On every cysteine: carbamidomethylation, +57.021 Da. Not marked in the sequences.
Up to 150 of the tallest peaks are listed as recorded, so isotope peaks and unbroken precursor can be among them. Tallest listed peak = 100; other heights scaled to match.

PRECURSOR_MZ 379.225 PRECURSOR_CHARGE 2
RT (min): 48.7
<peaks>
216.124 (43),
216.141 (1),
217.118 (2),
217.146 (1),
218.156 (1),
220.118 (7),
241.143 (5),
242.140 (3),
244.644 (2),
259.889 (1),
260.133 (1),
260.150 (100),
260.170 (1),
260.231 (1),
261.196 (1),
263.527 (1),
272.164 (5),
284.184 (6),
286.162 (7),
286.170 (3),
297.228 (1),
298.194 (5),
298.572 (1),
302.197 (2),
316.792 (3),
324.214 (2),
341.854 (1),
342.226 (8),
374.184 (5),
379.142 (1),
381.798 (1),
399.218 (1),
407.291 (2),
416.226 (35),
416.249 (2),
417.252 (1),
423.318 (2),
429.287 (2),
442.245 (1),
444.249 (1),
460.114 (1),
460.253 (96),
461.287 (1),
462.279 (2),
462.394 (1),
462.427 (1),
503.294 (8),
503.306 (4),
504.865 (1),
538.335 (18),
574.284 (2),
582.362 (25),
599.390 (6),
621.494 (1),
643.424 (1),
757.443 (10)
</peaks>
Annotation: 416.226 y4 | 342.226 b3 +GRK | 324.214 b3-H2O | 757.443 precursor
Likeliest peptide: GRKPGSR, tentative
Observed mass: 756.435 Da

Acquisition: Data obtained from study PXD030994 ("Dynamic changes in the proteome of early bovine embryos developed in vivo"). The sample comes from Bos taurus. Sample conditions: strain: Holstein (donor dams); material: pooled embryos; setting: developed in vivo; time: blastocyst. Enzyme used for proteolysis: trypsin. Instrument of acquisition: timsTOF Pro.